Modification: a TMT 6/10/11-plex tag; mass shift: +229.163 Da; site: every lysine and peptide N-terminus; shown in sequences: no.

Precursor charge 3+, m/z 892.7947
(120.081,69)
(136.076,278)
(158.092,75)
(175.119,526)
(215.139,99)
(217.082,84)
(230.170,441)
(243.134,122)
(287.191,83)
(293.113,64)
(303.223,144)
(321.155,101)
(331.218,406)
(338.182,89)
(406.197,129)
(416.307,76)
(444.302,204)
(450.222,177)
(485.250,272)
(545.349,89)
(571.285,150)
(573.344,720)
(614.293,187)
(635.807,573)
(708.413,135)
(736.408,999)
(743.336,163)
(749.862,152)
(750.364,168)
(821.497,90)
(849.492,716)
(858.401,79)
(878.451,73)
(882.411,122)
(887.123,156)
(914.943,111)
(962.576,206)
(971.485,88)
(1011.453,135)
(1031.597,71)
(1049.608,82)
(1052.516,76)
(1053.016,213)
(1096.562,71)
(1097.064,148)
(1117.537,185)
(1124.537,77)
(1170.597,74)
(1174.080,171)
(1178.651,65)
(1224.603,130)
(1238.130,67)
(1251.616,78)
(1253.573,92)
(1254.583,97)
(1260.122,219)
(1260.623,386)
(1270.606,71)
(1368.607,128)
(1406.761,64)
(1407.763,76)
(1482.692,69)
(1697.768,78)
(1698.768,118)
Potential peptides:
* TIEYIISELDELEREEFYR: secure
Mods: only the fixed ones
Elemental formula: C118[13C]4H187N26[15N]O40
Calculated monoisotopic mass: 2675.3533 Da
Share of listed intensity explained: 82%
Bonds covered: 16 of 18
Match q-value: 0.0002
Protein: V-type proton ATPase subunit D 2 (Vha36-3, Q9NEF6)
Species: Drosophila melanogaster
Observed mass: 2675.362 Da
Annotation:
(120.081,69) <immonium F>
(136.076,278) <immonium Y>
(158.092,75) <y1-NH3+>
(175.119,526) <y1+>
(215.139,99) <int. IE-CO>
(217.082,84) <int. SE>
(230.170,441) <tag ion>
(243.134,122) <int. IE>
(287.191,83) <none>
(293.113,64) <int. EY>
(303.223,144) <a1+>
(321.155,101) <y2-NH3+>
(331.218,406) <b1+>
(338.182,89) <y2+>
(406.197,129) <int. IEY>
(416.307,76) <a2+>
(444.302,204) <b2+>
(450.222,177) <y6++>
(485.250,272) <y3+>
(545.349,89) <a3+>
(571.285,150) <y8++>
(573.344,720) <b3+>
(614.293,187) <y4+>
(635.807,573) <y9++>
(708.413,135) <a4+>
(736.408,999) <b4+>
(743.336,163) <y5+>
(749.862,152) <y11++>
(750.364,168) <y11++ isotope>
(821.497,90) <a5+>
(849.492,716) <b5+>
(858.401,79) <none>
(878.451,73) <none>
(882.411,122) <y6-NH3+>
(887.123,156) <p-NH3+++>
(914.943,111) <none>
(962.576,206) <b6+>
(971.485,88) <none>
(1011.453,135) <y7-NH3+>
(1031.597,71) <b7-H2O+>
(1049.608,82) <b7+>
(1052.516,76) <y16++>
(1053.016,213) <none>
(1096.562,71) <b16++>
(1097.064,148) <b16++ isotope>
(1117.537,185) <none>
(1124.537,77) <y8-NH3+>
(1170.597,74) <none>
(1174.080,171) <none>
(1178.651,65) <b8+>
(1224.603,130) <none>
(1238.130,67) <none>
(1251.616,78) <none>
(1253.573,92) <y9-NH3+>
(1254.583,97) <y9-NH3+ isotope>
(1260.122,219) <none>
(1260.623,386) <none>
(1270.606,71) <y9+>
(1368.607,128) <y10-NH3+>
(1406.761,64) <b10+>
(1407.763,76) <b10+ isotope>
(1482.692,69) <none>
(1697.768,78) <y13-NH3+>
(1698.768,118) <y13-NH3+ isotope>

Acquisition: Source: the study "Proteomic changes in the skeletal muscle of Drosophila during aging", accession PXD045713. Sample: Drosophila melanogaster. The digest was prepared with trypsin. These are HCD spectra acquired on Orbitrap Fusion.